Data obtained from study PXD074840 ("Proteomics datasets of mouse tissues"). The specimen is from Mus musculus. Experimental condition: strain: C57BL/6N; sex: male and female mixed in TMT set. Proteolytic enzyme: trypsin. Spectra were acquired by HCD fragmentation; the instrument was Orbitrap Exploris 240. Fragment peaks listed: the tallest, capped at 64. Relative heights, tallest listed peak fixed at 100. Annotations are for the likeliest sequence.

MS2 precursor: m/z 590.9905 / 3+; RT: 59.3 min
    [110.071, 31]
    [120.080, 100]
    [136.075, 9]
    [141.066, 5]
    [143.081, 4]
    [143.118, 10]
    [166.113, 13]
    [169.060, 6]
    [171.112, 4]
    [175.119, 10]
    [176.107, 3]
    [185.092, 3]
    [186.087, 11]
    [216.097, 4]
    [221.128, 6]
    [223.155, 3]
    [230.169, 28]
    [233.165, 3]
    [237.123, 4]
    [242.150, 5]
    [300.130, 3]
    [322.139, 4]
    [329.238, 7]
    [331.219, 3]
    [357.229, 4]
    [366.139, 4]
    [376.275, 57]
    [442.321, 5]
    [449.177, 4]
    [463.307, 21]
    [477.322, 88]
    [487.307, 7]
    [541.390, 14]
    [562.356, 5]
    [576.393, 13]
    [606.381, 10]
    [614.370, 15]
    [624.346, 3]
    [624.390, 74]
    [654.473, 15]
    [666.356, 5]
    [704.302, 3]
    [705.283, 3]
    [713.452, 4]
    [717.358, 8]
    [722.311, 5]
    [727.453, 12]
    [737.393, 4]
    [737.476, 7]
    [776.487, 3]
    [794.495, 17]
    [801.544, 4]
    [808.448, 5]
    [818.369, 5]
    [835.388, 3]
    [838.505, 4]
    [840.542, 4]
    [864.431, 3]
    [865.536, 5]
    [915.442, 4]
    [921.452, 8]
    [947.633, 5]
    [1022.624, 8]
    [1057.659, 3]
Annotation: 376.28 y1 +K[TMT6plex] | 477.32 y2 +T | 624.39 y3 +F | 737.48 y4 +L | 794.50 y5 +G | 865.54 y6 +A | 186.09 b2 +AN | 300.13 b3 +N | 722.31 b7 | 835.39 b8 +L | 606.38 y3-H2O | 776.49 y5-H2O | 169.06 b2-NH3 | 704.30 b7-H2O | 705.28 b7-NH3 | 818.37 b8-NH3 | 143.08 internal-AA | 143.12 internal-GL-CO | 171.11 internal-GL | 216.10 internal-NT | 242.15 internal-GLA | 322.14 internal-TYG | 120.08 immonium F | 136.08 immonium Y | 230.17 tag ion
Proposed peptide: ANNTTYGLAAGLFTK[TMT6plex]
Assignment confidence: 0.99
Formula: C77[13C]4H128N19[15N]O24; Intensity explained: 62%